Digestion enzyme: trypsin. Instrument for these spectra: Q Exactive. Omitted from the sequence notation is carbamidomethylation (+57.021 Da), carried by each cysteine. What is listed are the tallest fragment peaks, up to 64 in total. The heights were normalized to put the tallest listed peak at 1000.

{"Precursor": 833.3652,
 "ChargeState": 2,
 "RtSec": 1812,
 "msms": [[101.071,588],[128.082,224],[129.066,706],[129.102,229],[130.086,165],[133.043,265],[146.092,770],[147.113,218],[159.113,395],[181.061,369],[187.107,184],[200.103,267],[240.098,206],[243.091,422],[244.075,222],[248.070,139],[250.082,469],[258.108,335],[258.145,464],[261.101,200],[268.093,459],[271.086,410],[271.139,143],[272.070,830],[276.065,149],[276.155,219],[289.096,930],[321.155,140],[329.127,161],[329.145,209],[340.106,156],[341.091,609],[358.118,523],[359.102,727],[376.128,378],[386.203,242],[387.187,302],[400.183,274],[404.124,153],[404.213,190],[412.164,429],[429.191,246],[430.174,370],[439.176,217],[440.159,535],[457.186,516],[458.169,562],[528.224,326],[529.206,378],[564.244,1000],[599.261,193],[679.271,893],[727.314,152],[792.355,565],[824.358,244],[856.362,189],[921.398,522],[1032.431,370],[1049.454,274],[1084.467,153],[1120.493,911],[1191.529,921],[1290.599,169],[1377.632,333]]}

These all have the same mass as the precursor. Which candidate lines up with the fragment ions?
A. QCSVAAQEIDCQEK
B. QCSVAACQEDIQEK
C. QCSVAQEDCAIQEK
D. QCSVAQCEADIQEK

A, i.e. QCSVAAQEIDCQEK. Totals of matched b and y ions: 14 for A, 10 for B, 9 for C and 9 for D.

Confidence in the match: 99%
What each peak is: 101.071 a1; 129.102 y1-H2O; 130.086 y1-NH3; 133.043 C(cam) immonium; 147.113 y1; 159.113 internal SV-CO; 187.107 internal SV; 200.103 internal AQ; 240.098 internal QE-H2O; 248.070 internal CS; 258.108 internal QE; 258.145 y2-H2O; 261.101 a2; 271.086 b2-H2O; 271.139 internal AAQ; 272.070 b2-NH3; 276.065 internal DC; 276.155 y2; 289.096 b2; 329.145 internal AQE; 358.118 b3-H2O; 359.102 b3-NH3; 376.128 b3; 386.203 y3-H2O; 387.187 y3-NH3; 400.183 internal AAQE; 404.124 internal DCQ; 404.213 y3; 457.186 b4-H2O; 458.169 b4-NH3; 528.224 b5-H2O; 529.206 b5-NH3; 564.244 y4; 599.261 b6-H2O; 679.271 y5; 727.314 b7-H2O; 792.355 y6; 824.358 prec-H2O(2+); 856.362 b8-H2O; 921.398 y7; 1032.431 y8-NH3; 1049.454 y8; 1084.467 b10-H2O; 1120.493 y9; 1191.529 y10; 1290.599 y11; 1377.632 y12